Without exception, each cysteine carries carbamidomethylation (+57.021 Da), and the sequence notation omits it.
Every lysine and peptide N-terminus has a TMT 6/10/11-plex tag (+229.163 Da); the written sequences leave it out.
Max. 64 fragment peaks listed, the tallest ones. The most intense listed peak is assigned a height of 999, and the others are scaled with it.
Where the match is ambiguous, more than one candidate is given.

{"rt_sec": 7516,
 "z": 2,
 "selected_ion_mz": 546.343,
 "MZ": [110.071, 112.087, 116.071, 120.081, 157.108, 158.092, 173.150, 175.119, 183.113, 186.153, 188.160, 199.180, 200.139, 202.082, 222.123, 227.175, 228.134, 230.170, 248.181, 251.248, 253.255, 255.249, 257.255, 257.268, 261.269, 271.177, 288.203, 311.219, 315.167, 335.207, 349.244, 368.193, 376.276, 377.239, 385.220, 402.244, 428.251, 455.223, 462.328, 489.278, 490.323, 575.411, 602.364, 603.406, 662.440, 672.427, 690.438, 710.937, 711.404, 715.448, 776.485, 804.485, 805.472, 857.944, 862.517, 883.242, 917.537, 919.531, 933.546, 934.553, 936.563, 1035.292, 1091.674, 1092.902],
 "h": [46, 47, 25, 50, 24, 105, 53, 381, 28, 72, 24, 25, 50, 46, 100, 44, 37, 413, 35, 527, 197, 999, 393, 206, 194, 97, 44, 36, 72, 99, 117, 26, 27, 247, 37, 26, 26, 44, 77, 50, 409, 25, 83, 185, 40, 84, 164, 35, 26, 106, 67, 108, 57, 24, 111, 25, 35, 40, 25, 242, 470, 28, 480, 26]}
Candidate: FLLSNLR, near certain, 99%
Modifications: only the fixed ones; Calculated monoisotopic mass: 1090.6702 Da; Share of listed intensity explained: 44%; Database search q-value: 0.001; Neutral mass: 1090.671 Da
Ions assigned: 175.12 [y1 +R], 288.20 [y2 +L], 402.24 [y3 +N], 489.28 [y4 +S], 602.36 [y5 +L], 715.45 [y6 +L], 377.24 [b1 +F], 490.32 [b2 +L], 603.41 [b3 +L], 690.44 [b4 +S], 804.49 [b5 +N], 157.11 [y1-H2O], 158.09 [y1-NH3], 271.18 [y2-NH3], 385.22 [y3-NH3], 672.43 [b4-H2O], 349.24 [a1], 462.33 [a2], 575.41 [a3], 662.44 [a4], 776.49 [a5], 1091.67 [p], 315.17 [int. LSN], 428.25 [int. LLSN], 112.09 [immonium R-NH3], 120.08 [immonium F], 230.17 [cleaved tag]

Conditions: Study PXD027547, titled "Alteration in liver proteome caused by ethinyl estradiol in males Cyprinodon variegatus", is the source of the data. Taxonomy: Cyprinodon variegatus. Proteolytic enzyme: trypsin. Acquired on LTQ Orbitrap Elite.